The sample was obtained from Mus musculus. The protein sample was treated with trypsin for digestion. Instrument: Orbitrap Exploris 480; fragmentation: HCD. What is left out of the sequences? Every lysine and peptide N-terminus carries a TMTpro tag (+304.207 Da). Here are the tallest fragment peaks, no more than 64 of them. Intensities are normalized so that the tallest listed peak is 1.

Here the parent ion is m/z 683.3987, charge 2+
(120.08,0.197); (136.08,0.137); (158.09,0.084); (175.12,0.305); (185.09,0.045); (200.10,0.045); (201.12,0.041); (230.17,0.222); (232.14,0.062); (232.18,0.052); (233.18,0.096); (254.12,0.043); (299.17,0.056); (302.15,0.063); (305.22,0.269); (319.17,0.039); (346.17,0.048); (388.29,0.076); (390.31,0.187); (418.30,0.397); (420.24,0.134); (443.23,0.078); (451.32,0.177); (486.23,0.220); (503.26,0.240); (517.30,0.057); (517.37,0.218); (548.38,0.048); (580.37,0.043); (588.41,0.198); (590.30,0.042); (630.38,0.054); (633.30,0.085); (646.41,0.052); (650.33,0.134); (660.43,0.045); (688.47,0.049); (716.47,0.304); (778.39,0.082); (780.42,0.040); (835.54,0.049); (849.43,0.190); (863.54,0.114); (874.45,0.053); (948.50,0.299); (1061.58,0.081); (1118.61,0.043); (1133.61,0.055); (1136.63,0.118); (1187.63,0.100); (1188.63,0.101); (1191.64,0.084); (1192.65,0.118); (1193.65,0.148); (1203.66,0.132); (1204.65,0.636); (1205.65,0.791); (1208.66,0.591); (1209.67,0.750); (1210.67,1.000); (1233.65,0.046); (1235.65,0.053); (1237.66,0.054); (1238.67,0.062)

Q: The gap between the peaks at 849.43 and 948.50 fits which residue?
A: The step is 99.07; valine (V) has residue mass 99.07 and matches it.

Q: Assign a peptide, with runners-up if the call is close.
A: LVAQFPSSGR
Probability: 99%
Other possibilities: -

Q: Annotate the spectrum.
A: 175.12 y1, 232.14 y2, 319.17 y3, 503.26 y5, 650.33 y6, 778.39 y7, 849.43 y8, 948.50 y9, 418.30 b1, 517.37 b2, 588.41 b3, 716.47 b4, 863.54 b5, 158.09 y1-NH3, 302.15 y3-NH3, 486.23 y5-NH3, 633.30 y6-NH3, 390.31 a1, 688.47 a4, 835.54 a5, 299.17 internal-VAQ, 120.08 imm. F, 305.22 cleaved tag

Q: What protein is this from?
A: Cleavage stimulation factor subunit 3 (Cstf3, Q99LI7), residues 57 to 66.

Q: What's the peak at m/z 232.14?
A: m/z 232.14 is assigned as y2, that is, the last 2 residues (GR), charge 1+.